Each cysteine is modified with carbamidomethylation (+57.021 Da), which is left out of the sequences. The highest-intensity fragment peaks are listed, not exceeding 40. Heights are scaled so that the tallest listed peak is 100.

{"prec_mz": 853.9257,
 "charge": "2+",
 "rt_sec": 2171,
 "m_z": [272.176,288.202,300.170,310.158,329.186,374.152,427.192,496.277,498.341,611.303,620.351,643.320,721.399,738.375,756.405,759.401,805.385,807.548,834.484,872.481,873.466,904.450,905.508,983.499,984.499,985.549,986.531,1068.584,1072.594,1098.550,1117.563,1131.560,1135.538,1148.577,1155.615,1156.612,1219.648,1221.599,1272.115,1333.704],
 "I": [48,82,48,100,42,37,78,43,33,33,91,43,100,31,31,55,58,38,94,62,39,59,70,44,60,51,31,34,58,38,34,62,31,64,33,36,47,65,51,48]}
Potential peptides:
* NMQNFSLLEAVGDLR, probability 99%
Chemical formula: C73H119N21O24S; Precursor error: -5.2 ppm; Bond coverage: 7 of 14
Peaks accounted for: [(288.202, "y2"), (872.481, "y8"), (1072.594, "y10"), (759.401, "y7"), (985.549, "y9"), (1333.704, "y12"), (1219.648, "y11"), (374.152, "b3")]
Likely co-fragmented peptide: YEETLREVDQAASYALTGAVFAR [z=3] - y6 620.351, y7 721.399, y8 834.484, y10 1068.584, y11 1155.615

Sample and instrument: The sample is from Myxococcus xanthus. Sample details: material: cells; treatment: biotin 100 µM and cephalexin 35 µg/ml; time: 4 h; medium: 1% CTT liquid medium; extract: streptavidin enrichment of biotinylated proteins, on-bead tryptic digest. Digested with trypsin. Spectra from Orbitrap Exploris 480, fragmentation method HCD.